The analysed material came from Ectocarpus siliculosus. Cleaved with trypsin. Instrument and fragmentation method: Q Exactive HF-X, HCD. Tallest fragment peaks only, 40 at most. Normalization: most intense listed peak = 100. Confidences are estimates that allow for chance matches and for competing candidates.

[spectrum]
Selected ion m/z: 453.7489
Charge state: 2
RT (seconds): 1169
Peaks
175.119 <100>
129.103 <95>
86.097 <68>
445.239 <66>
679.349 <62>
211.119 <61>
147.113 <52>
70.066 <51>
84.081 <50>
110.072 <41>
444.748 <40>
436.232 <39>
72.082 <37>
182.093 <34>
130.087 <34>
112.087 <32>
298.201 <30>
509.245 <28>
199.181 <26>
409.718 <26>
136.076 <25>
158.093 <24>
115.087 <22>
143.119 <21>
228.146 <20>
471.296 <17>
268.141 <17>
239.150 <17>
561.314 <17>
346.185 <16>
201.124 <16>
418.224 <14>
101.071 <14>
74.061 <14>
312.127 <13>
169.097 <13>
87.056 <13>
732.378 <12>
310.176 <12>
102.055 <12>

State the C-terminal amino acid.
R, that is, arginine.

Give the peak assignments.
y1 +R = 175.119, y3 +GN = 346.185, y4 +Y = 509.245, y6 +GI = 679.349, y7(2+) +R = 418.224, b2 +AR = 228.146, b5 +GIY = 561.314, b7 +GN = 732.378, y1-NH3 = 158.093, y7-NH3(2+) = 409.718, b2-NH3 = 211.119, b3-NH3 = 268.141, parent-H2O(2+) = 444.748, parent-NH3(2+) = 445.239, immonium L/I = 86.097, immonium N = 87.056, immonium R-NH3 = 112.087, immonium Y = 136.076

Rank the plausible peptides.
ARGIYGNR (0.99)

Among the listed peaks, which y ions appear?
y1, y3, y4, y6 and y7.